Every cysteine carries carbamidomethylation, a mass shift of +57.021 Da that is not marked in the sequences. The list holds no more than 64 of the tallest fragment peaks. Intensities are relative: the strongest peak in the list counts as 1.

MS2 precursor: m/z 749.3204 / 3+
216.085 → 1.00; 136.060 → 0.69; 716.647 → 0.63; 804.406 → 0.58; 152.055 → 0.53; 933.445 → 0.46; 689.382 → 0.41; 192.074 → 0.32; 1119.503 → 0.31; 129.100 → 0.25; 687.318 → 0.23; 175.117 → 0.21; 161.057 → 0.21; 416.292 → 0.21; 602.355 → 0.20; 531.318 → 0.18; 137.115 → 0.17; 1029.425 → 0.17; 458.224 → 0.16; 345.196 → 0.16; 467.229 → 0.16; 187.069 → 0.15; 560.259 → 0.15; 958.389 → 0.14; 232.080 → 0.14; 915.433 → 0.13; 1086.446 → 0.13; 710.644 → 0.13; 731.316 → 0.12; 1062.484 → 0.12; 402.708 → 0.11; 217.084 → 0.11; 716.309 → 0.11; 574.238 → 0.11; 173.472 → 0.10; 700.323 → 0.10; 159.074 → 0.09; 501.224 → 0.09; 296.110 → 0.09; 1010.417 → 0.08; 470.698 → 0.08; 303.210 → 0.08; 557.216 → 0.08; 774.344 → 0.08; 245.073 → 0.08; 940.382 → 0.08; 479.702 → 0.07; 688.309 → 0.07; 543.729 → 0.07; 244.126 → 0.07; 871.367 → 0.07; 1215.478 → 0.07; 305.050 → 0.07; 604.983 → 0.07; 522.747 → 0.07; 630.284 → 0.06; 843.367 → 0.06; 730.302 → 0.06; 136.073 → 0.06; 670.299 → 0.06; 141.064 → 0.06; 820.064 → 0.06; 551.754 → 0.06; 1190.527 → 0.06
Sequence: KDSNELSDS(ph)AGEEDSADLKR 90% or KDSNELS(ph)DSAGEEDSADLKR 5%
The fragments leave the site open.
Chemical formula: C85H141N26O43P; Monoisotopic mass: 2244.9383 Da; Precursor mass error: +0.5 ppm; Explained intensity: 58%; From protein: ATPase MORC2 (MORC2, Q9Y6X9); Position in protein: 771-790; Species: Homo sapiens; Neutral mass: 2244.939 Da; Stretches of unproven order: K1-D2, N4-E5, D8-A10
Labelled peaks, assuming the first:
| m/z | ion |
|---|---|
| 716.647 | prec-H3PO4 3+ |
| 804.406 | y7 |
| 933.445 | y8 |
| 689.382 | y6 |
| 1119.503 | y10 |
| 687.318 | b6 |
| 175.117 | y1 |
| 416.292 | y3 |
| 602.355 | y5 |
| 531.318 | y4 |
| 1029.425 | b10-H3PO4 |
| 458.224 | y8-H2O 2+ |
| 345.196 | y6 2+ |
| 467.229 | y8 2+ |
| 187.069 | internal GE |
| 560.259 | y10 2+ |
| 958.389 | y17 2+ |
| 915.433 | y8-H2O |
| 1086.446 | b11-H3PO4 |
| 731.316 | y14-H3PO4 2+ |
| 1062.484 | y9 |
| 402.708 | y7 2+ |
| 574.238 | b5 |
| 159.074 | internal SA |
| 1010.417 | y19-H3PO4 2+ |
| 303.210 | y2 |
| 557.216 | b5-NH3 |
| 774.344 | b7 |
| 245.073 | internal ED |
| 479.702 | b9-H3PO4 2+ |
| 543.729 | b11-H3PO4 2+ |
| 244.126 | b2 |
| 871.367 | b8-H2O |
| 1215.478 | b12-H3PO4 |
| 522.747 | y9-H2O 2+ |
| 630.284 | y12-H3PO4 2+ |
| 670.299 | b6-NH3 |
| 141.064 | internal SA-H2O |
| 551.754 | y10-NH3 2+ |

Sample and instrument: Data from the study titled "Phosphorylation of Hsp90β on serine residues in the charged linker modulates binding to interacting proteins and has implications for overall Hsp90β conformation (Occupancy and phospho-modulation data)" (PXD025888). The specimen is from Homo sapiens. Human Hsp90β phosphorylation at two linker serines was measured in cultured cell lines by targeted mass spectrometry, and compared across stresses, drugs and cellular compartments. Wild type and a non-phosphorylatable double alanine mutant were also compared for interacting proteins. The measurements were made on Orbitrap Fusion.